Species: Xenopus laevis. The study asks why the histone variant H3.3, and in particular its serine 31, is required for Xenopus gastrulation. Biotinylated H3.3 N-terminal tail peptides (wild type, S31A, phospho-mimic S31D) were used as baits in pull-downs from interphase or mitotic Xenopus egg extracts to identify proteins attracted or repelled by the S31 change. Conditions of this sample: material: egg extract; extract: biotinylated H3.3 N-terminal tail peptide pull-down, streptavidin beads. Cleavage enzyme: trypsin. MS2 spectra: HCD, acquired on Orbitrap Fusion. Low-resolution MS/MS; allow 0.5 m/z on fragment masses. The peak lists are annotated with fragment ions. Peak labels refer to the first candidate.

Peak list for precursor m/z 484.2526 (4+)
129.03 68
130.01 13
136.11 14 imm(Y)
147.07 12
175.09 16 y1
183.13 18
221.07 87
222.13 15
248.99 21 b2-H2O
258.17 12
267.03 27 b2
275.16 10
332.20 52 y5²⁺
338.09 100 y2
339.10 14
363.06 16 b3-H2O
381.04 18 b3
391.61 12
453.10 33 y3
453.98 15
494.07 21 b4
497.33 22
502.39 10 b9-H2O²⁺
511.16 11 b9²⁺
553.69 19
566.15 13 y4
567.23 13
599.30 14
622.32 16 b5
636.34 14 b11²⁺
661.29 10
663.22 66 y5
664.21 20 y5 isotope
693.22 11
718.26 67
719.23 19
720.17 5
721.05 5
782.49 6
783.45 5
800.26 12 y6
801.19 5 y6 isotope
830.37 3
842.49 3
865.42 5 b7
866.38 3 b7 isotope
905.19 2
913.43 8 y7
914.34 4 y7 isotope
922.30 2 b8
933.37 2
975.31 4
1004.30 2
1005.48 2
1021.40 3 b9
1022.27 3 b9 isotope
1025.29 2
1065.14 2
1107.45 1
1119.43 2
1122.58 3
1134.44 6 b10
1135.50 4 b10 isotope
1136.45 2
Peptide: HENLKENGVLHPIDYR [0.99]
Elemental formula: C85H132N26O26 | Monoisotopic mass: 1932.9806 Da | Share of listed intensity explained: 51% | Observed mass: 1932.981 Da | Residues whose order the peaks leave open: H1-E2, E6-N7